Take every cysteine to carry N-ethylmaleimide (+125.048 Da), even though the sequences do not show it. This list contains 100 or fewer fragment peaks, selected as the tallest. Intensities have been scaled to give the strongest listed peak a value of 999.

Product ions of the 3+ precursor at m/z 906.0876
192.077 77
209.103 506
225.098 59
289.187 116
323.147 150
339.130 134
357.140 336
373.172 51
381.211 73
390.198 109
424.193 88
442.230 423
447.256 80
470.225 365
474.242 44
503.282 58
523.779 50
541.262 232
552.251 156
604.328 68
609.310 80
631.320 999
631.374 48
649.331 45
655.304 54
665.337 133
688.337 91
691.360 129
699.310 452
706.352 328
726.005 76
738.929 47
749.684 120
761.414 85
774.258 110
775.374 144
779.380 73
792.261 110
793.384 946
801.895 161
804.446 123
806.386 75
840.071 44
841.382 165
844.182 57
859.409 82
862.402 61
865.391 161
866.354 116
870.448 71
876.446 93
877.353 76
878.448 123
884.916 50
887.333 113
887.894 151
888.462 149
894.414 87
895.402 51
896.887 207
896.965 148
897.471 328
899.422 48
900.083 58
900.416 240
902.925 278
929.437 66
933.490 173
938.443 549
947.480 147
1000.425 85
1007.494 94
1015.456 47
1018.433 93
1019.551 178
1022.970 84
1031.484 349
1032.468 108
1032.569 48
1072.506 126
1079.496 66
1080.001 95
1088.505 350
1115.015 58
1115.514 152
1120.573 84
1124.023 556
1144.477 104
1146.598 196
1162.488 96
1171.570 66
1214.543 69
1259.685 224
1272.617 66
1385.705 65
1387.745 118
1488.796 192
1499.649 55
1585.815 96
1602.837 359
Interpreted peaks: y3+ +AAK = 289.187, y8+ = 761.414, y8++ = 381.211, y9+ +D = 876.446, y10+ +A = 947.480, y10++ = 474.242, y11++ +V = 523.779, y13++ +GN = 609.310, y16++ +NRD = 801.895, y17++ +D = 859.409, y18++ +S = 902.925, y19++ +A = 938.443, y20++ +W = 1031.484, y21++ +N = 1088.505, y22++ +A = 1124.023, y24+++ +GI = 806.386, y25+++ +T = 840.071, b4+ = 357.140, b5+ +I = 470.225, b6+ +A = 541.262, b7+ +N = 655.304, b8+ +W = 841.382, b14+ = 1499.649, b24++ = 1214.543, y16-NH3++ = 793.384, y19-H2O++ = 929.437, y20-NH3++ = 1022.970, y21-H2O++ = 1079.496, y22-H2O++ = 1115.015, y22-NH3++ = 1115.514, y23-H2O++ = 1171.570, b4-H2O+ = 339.130, b9-H2O+ = 894.414, b9-NH3+ = 895.402, a5+ = 442.230, precursor-H2O+++ = 900.083, precursor-NH3+++ = 900.416, y21-H2O++ isotope = 1080.001
Rank 1: [-17.0265]-QSTGIANWASDNRDGNVADKSAADAAK (confident)
PTMs: cyclisation to pyroglutamate on the N-terminus | Molecular formula: C111H174N36O44 | Calculated mass: 2715.2485 Da | Mass error: -2.8 ppm | Backbone bonds with an ion: 16 of 26 | Species: Drosophila melanogaster | Measured neutral mass: 2715.241 Da
Likely interfering peptide: SHSILTVGAASDDNLGPR, 2+, precursor 905.46. Ions: b2+ = 225.098, y11+ = 1072.506, y13+ = 1272.617, y14+ = 1385.705, y16+ = 1585.815

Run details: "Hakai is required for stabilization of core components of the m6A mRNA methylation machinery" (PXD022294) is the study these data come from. Species of origin: Drosophila melanogaster. Recorded for this sample: strain: S2R+; material: cells; genotype: control knockdown (lacZ dsRNA). Peptides were generated by digestion with trypsin. The instrument was Q Exactive Plus, and the fragmentation method was HCD.